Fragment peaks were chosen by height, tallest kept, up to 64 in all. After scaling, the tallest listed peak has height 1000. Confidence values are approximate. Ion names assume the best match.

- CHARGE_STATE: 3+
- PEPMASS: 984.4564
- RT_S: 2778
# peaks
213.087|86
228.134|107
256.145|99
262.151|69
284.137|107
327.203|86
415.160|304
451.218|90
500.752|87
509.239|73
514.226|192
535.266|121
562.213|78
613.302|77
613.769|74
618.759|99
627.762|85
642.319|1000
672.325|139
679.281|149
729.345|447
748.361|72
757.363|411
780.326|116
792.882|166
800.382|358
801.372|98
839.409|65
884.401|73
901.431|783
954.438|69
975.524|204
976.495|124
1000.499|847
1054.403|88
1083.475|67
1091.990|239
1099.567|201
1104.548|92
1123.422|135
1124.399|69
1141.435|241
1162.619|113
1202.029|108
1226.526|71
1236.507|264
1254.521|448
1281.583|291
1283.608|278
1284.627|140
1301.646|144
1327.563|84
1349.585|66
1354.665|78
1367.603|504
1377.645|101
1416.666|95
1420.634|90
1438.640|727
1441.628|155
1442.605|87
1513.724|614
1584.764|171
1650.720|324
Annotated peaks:
213.09	int PD
262.15	y2
415.16	int PDW[Oxidation]
451.22	y8++
500.75	y9++
514.23	int PDW[Oxidation]V
535.27	y4
562.21	b11-H2O++
613.30	int PDW[Oxidation]VV
618.76	b12-H2O++
627.76	b12++
642.32	y11-H2O++
672.33	y5
679.28	b6
729.35	y6
748.36	y13-H2O++
757.36	y13++
780.33	b7
792.88	y14++
800.38	y7
884.40	y8-NH3
901.43	y8
1000.50	y9
1054.40	b10
1099.57	y10
1123.42	b11-H2O
1141.44	b11
1226.53	a12
1236.51	b12-H2O
1254.52	b12
1301.65	y11
1349.59	b13-H2O
1367.60	b13
1416.67	y12
1420.63	b14-H2O
1438.64	b14
1513.72	y13
1584.76	y14
1650.72	b16
Best hit: SGSFYHTC[Carbamidomethyl]GGSLIAPDW[Oxidation]VVTAGHC[Carbamidomethyl]ISR
Certainty: 90%
PTMs: carbamidomethylation on C8, oxidation on W17 and carbamidomethylation on C24
Molecular formula: C128H191N37O40S2
Monoisotopic mass: 2950.3490 Da
Mass error: -0.6 ppm
Bonds covered: 17 of 26
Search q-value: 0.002
Source protein: Chymotrypsin-like elastase family member 3A (CELA3A, P09093)
Position in protein: 51-77
Organism: Homo sapiens
Order not shown by the fragments: S1-H6, C8-G10, C24-I25, S26-R27

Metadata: The proteins underwent trypsin digestion.